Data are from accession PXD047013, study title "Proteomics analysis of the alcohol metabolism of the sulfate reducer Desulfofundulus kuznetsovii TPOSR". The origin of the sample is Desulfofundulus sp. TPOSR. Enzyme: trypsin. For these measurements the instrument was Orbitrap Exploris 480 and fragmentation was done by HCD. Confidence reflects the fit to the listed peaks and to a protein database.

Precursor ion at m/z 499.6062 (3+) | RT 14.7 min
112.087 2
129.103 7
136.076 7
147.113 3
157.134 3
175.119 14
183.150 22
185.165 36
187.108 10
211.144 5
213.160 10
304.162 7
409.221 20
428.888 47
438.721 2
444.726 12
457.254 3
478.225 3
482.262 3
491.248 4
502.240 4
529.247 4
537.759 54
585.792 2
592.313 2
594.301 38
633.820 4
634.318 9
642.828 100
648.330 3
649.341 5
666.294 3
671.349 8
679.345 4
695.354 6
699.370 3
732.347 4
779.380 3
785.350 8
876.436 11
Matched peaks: immonium R-NH3 at 112.09; immonium Y at 136.08; y1 at 175.12; internal LP-CO at 183.15; a2 at 185.17; internal LP at 211.14; b2 at 213.16; y3 at 409.22; y11^3+ at 428.89; y7^2+ at 444.73; y8^2+ at 502.24; y9-NH3^2+ at 529.25; y9^2+ at 537.76; y10-NH3^2+ at 585.79; y10^2+ at 594.30; y11-H2O^2+ at 633.82; y11-NH3^2+ at 634.32; y11^2+ at 642.83; y12^2+ at 699.37; y6 at 732.35
Candidates, best first:
1) VLPIADRHAS[Formyl]YAR (0.85)
Molecular formula: C66H105N21O19; Calculated mass: 1495.7896 Da; Matched intensity: 81%; Bond coverage: 9 of 12; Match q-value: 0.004